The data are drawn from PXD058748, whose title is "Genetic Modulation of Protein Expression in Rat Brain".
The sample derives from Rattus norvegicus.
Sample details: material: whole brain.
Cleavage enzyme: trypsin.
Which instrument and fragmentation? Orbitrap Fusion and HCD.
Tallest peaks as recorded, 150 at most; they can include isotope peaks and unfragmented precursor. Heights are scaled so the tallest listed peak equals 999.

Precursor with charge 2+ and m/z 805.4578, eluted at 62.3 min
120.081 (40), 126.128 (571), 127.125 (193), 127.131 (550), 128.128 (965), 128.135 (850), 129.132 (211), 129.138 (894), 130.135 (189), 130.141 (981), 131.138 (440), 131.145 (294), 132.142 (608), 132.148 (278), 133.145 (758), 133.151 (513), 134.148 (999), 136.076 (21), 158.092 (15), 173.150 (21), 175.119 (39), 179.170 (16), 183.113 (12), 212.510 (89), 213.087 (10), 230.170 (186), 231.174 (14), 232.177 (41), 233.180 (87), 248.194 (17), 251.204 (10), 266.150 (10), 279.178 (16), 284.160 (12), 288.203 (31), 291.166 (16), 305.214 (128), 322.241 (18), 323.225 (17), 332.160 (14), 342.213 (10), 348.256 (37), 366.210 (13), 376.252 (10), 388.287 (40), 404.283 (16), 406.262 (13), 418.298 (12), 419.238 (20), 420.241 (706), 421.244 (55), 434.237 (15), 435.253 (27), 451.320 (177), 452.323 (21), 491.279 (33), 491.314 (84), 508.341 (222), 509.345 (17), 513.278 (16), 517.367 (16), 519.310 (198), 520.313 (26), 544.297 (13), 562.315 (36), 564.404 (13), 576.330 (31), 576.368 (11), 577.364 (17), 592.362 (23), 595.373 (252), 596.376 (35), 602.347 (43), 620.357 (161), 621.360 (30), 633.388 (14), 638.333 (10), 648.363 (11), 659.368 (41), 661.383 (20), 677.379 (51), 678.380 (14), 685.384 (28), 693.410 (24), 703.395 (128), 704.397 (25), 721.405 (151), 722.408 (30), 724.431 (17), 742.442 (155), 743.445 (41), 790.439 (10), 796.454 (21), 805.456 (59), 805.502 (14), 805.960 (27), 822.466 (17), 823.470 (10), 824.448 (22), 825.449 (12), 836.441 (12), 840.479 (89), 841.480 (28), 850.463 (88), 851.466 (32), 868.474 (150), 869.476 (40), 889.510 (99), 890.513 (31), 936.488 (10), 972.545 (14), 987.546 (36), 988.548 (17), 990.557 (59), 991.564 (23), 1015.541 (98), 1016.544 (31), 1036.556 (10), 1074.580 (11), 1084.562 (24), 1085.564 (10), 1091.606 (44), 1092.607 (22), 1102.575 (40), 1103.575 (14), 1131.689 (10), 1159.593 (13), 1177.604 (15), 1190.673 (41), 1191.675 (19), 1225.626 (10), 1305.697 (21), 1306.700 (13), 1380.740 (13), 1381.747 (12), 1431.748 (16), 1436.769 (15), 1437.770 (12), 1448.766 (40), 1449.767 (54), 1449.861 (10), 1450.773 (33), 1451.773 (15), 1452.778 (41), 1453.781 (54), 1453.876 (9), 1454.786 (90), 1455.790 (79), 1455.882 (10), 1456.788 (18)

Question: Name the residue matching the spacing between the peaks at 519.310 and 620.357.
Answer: The step is 101.047; threonine (T) has residue mass 101.048 and matches it.

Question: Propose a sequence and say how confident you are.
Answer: (tmtpro)-DVTTFFSGK(tmtpro) - confident

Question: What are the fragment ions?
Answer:
120.081: imm. F
126.128: reporter
127.125: reporter
127.131: reporter
128.128: reporter
128.135: reporter
129.132: reporter
129.138: reporter
130.135: reporter
130.141: reporter
131.138: reporter
131.145: reporter
132.142: reporter
132.148: reporter
133.145: reporter
133.151: reporter
134.148: reporter
305.214: intact tag
420.241: b1
421.244: b1 M+1
451.320: y1
452.323: y1 M+1
491.314: a2
508.341: y2
509.345: y2 M+1
519.310: b2
520.313: b2 M+1
577.364: y3-H2O
592.362: a3
595.373: y3
596.376: y3 M+1
602.347: b3-H2O
620.357: b3
621.360: b3 M+1
693.410: a4
703.395: b4-H2O
704.397: b4-H2O M+1
721.405: b4
722.408: b4 M+1
724.431: y4-H2O
742.442: y4
743.445: y4 M+1
796.454: parent-H2O++
805.456: parent++
805.960: parent++ M+1
840.479: a5
841.480: a5 M+1
850.463: b5-H2O
851.466: b5-H2O M+1
868.474: b5
869.476: b5 M+1
889.510: y5
890.513: y5 M+1
972.545: y6-H2O
987.546: a6
988.548: a6 M+1
990.557: y6
991.564: y6 M+1
1015.541: b6
1016.544: b6 M+1
1074.580: y7-NH3
1084.562: b7-H2O
1085.564: b7-H2O M+1
1091.606: y7
1092.607: y7 M+1
1102.575: b7
1103.575: b7 M+1
1159.593: b8
1190.673: y8
1191.675: y8 M+1

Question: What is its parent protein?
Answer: ADP-ribosylation factor GTPase-activating protein 1 (Arfgap1, Q62848), residues 289 to 297.

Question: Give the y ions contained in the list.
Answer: y1, y2, y3, y4, y5, y6, y7 and y8.

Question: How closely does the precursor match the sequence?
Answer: Using the theoretical m/z of 805.4577, one obtains an error of +0.1 ppm.

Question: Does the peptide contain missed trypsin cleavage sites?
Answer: It has none.